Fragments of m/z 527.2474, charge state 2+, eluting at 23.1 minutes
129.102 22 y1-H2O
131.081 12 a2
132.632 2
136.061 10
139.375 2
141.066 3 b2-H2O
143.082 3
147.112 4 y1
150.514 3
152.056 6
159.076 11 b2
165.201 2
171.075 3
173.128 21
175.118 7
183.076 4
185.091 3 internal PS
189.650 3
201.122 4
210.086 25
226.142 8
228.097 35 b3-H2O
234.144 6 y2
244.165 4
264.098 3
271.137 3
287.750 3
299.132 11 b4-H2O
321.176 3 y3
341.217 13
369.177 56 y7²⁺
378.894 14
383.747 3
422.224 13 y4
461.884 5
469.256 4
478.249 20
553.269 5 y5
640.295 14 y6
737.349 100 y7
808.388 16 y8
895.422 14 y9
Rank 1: ASSAPSMTSSK (0.99)
Modifications: none | Molecular formula: C41H72N12O18S | Error: -0.5 ppm | Backbone bonds with an ion: 9 of 10 | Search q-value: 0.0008 | Protein match: AT-rich interactive domain-containing protein 1A (ARID1A, O14497) | Location: 612-622 | Cleavage: one end was not made by the enzyme | Residues whose order the peaks leave open: A1-S2

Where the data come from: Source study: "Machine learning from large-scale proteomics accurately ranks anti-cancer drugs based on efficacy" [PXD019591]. Derived from Homo sapiens. Conditions of this sample: material: cancer cell line. The proteins were cleaved with trypsin. The instrument in this experiment was Q Exactive Plus.